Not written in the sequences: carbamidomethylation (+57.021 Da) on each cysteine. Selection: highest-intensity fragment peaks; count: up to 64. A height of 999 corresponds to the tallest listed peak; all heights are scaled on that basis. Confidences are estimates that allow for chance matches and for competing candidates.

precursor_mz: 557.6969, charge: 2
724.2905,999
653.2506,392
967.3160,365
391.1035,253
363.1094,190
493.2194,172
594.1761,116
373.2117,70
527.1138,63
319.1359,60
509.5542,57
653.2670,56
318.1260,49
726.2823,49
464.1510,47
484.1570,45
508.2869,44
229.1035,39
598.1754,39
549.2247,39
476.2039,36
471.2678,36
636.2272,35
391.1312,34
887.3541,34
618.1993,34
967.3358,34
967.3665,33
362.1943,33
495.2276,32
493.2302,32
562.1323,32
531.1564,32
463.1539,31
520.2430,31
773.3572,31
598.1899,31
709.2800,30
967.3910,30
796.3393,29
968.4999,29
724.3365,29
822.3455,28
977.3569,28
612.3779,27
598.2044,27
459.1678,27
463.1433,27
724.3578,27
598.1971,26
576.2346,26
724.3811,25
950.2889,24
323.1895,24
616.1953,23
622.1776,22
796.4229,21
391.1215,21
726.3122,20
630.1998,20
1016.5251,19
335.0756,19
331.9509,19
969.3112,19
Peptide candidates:
- FY[Phospho]ACSACR, probability 0.99
Mods: phosphorylation on Y2; Formula: C43H64N13O16PS2; Calculated mass: 1113.3773 Da; Precursor mass error: +1.7 ppm; Bonds covered: 4 of 7; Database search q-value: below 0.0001; From protein: rRNA N(6)-adenosine-methyltransferase ZCCHC4 (ZCCHC4, Q9H5U6); Protein positions: 61-68; Observed mass: 1113.379 Da
What each peak is:
y2-NH3 318.1260
a2 363.1094
b2 391.1035
y7(2+) 484.1570
y4 493.2194
a4 594.1761
b4 622.1776
y5-NH3 636.2272
y5 653.2506
y6 724.2905
y7-NH3 950.2889
y7 967.3160

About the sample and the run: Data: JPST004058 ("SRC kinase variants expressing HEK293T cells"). The sample comes from Homo sapiens. The sample: strain: HEK293T; material: cell lysate; extract: TiO2 phosphopeptide enrichment. Protease for the digest: trypsin.